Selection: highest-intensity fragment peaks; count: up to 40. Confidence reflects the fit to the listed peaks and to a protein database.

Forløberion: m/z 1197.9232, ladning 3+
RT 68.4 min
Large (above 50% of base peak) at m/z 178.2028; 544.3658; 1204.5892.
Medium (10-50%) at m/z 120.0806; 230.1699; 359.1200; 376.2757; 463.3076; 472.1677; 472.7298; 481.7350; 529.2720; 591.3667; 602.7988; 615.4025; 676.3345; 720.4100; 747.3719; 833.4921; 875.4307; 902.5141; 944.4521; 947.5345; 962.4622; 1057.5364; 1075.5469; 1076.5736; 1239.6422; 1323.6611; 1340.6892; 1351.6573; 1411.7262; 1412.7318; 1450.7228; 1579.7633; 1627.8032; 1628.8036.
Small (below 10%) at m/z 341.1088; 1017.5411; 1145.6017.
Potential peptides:
  (+229.16)-ESTEAQSLEFVEGSQISEATYENLEQSK(+229.16), near certain, 99%
Modifications: a TMT 6/10/11-plex tag on the N-terminus and a TMT 6/10/11-plex tag on K28 | Elemental formula: C148[13C]8H245N35[15N]2O59 | Monoisotopic mass: 3590.7517 Da | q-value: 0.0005 | Organism: Mus musculus | Observed mass: 3590.748 Da | Stretches of unproven order: E1-E4, G13-I16, S17-E18
Peak assignments:
120.0806 imm F
230.1699 tag ion
376.2757 y1
463.3076 y2
591.3667 y3
676.3345 b4
720.4100 y4
747.3719 b5
833.4921 y5
875.4307 b6
944.4521 b7-H2O
947.5345 y6
962.4622 b7
1057.5364 b8-H2O
1075.5469 b8
1076.5736 y7
1204.5892 b9
1239.6422 y8
1323.6611 y9-NH3
1340.6892 y9
1351.6573 b10
1411.7262 y10
1412.7318 y10 M+1
1450.7228 b11
1579.7633 b12
1627.8032 y12
1628.8036 y12 M+1

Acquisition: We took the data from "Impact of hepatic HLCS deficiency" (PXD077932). Sample: Mus musculus. Experimental condition: run type: fraction series; material: liver; genotype: Hlcs floxed; time: 24 h fasted; tmt mix: eGFP-injected control and iCre-injected Hlcs liver knockout; fraction: 22. Proteins were subjected to digestion with trypsin. Recorded with HCD fragmentation (instrument: Orbitrap Fusion Lumos).